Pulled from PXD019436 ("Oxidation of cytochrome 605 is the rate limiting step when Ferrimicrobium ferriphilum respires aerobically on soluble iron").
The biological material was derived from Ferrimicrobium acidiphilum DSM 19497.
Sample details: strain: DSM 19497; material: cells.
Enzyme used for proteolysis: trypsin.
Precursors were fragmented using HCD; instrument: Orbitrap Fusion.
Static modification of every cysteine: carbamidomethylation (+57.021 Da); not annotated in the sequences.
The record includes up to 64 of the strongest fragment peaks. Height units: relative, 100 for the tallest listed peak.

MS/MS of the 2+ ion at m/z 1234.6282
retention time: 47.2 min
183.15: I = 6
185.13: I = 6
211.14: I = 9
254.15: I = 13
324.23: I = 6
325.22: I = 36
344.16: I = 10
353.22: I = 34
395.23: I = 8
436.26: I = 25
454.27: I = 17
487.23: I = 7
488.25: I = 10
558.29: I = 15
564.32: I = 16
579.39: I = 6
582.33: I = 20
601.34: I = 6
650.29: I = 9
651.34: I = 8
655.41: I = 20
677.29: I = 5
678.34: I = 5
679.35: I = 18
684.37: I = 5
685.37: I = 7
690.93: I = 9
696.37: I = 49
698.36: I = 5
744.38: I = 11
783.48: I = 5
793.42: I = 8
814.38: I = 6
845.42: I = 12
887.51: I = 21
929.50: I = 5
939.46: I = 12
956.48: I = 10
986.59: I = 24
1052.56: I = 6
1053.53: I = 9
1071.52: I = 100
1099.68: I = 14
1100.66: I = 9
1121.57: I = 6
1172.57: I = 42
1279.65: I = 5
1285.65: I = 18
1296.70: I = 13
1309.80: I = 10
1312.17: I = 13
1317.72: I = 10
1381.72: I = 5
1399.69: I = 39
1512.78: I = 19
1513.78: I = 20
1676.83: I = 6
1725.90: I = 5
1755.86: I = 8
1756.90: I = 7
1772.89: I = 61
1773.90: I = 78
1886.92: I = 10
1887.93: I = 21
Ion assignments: y3 at 395.23, y4 at 558.29, y5 at 744.38, y6 at 845.42, y8 at 1071.52, y9 at 1172.57, y10 at 1285.65, y11 at 1399.69, y12 at 1512.78, y14 at 1772.89, y15 at 1886.92, b3 at 254.15, b4 at 353.22, b5 at 454.27, b6 at 582.33, b7 at 696.37, b8 at 793.42, b9 at 956.48, b12 at 1296.70, y14-17 at 1755.86, b5-18 at 436.26, b6-18 at 564.32, b7-17 at 679.35, b9-17 at 939.46, a4 at 325.22, internal TQN at 344.16, internal PYLNL at 601.34, y12 13C at 1513.78, y14 13C at 1773.90, y15 13C at 1887.93
Assignment: [Delta:H(2)C(2)]-LGGVTQNPYLNLTPETWYFTK
P(correct): 85%
Calculated mass: 2467.2424 Da
Mass error: -0.2 ppm
Share of listed intensity explained: 72%
Cleavages seen: 15 of 20
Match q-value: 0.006
Protein match: Periplasmic oligopeptide-binding protein (oppA, A0A0D8FXN5)
Residues: 606-626
Stretches of unproven order: L1-G3, P14-E15, F19-K21